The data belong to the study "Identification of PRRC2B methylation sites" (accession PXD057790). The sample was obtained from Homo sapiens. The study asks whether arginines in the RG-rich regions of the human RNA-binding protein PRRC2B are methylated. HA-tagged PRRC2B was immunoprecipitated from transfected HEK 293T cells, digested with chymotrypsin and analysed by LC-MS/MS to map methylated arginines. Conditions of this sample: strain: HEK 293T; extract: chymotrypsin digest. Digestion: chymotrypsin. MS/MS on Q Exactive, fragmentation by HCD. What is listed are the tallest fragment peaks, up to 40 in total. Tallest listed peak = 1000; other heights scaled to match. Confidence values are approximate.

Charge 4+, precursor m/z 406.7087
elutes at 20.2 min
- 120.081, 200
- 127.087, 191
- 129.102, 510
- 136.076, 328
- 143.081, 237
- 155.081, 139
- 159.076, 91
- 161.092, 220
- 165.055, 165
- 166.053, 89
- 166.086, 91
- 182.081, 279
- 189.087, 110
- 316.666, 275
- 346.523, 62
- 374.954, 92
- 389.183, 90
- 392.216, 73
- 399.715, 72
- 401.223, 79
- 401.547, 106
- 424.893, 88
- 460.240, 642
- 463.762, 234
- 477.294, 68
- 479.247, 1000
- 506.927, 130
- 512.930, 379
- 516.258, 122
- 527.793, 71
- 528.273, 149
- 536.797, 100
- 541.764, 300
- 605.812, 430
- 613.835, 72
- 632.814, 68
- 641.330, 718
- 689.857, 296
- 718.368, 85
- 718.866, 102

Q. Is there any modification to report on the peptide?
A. Nope.

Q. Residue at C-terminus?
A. Tyrosine, written Y.

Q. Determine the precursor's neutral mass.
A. That works out to 1622.806 Da: (m/z − 1.00728) × 4.

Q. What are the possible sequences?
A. STGPAKSRDGERTVY (0.99)

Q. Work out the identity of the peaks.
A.
m/z 182.081: y1 +Y
m/z 541.764: y9 2+
m/z 605.812: y10 2+ +K
m/z 641.330: y11 2+ +A
m/z 689.857: y12 2+ +P
m/z 460.240: y12 3+
m/z 718.368: y13 2+ +G
m/z 512.930: y14 3+ +T
m/z 189.087: b2 +ST
m/z 632.814: y11-NH3 2+
m/z 161.092: a2
m/z 127.087: internal GP-CO
m/z 155.081: internal GP
m/z 159.076: internal TG
m/z 136.076: Y immonium
m/z 718.866: y13 2+ 13C